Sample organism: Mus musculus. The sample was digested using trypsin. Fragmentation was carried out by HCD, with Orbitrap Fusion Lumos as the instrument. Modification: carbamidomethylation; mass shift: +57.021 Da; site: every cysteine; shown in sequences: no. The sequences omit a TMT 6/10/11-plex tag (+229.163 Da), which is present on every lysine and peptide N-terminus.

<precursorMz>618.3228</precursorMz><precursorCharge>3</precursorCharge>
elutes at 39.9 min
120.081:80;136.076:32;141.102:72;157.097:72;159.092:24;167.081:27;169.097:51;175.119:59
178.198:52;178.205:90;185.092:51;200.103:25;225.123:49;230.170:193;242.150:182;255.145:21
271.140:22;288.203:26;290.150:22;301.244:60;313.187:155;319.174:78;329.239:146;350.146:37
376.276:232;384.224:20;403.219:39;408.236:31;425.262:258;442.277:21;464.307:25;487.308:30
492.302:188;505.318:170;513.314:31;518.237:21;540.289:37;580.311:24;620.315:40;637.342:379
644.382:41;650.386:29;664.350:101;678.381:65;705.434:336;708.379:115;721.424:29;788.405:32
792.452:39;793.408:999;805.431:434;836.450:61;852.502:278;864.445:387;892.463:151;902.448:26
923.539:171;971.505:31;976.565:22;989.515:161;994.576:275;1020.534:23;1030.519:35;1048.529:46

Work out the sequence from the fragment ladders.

Converting the precursor at m/z 618.3228 (3+) to neutral mass gives 1851.947 Da.

y series, read from the C-terminus, starting from water plus a proton (19.018):
y1 175.119: +156.101 = R
y2 288.203: +113.084 = L/I
y3 425.262: +137.059 = H
y4 540.289: +115.027 = D
y5 637.342: +97.053 = P
y6 708.379: +71.037 = A
y7 805.431: +97.052 = P
y8 892.463: +87.032 = S
y9 989.515: +97.052 = P
Taking the last y ion from MH+ leaves 863.44 = a gap of unknown composition

In the b series, reading runs from the N-terminus and begins at a proton (1.007):
b1 329.239: +328.232 = V with the terminal +229.16
b2 492.302: +163.063 = Y
b3 678.381: +186.079 = W
b4 793.408: +115.027 = D
b5 864.445: +71.037 = A
b7 1048.529: +184.084 = possibly P + S (order not shown)

The match is VYWDAPSPAPDHIR (calculated mass 1851.947 Da). The masses do not tell L from I, so that choice is not read from the ladders.

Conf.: firm
Ions assigned: 175.119 (y1+), 288.203 (y2+), 425.262 (y3+), 540.289 (y4+), 637.342 (y5+), 319.174 (y5++), 708.379 (y6+), 805.431 (y7+), 403.219 (y7++), 892.463 (y8+), 989.515 (y9+), 329.239 (b1+), 492.302 (b2+), 678.381 (b3+), 793.408 (b4+), 864.445 (b5+), 1048.529 (b7+), 408.236 (y3-NH3+), 620.315 (y5-NH3+), 788.405 (y7-NH3+), 971.505 (y9-H2O+), 1030.519 (b7-H2O+), 301.244 (a1+), 464.307 (a2+), 650.386 (a3+), 836.450 (a5+), 1020.534 (a7+), 141.102 (int. AP-CO), 157.097 (int. PS-CO), 167.081 (int. PS-H2O), 169.097 (int. AP), 185.092 (int. PS), 350.146 (int. PDH), 518.237 (int. PAPDH), 136.076 (Y immonium), 159.092 (W immonium), 230.170 (intact tag)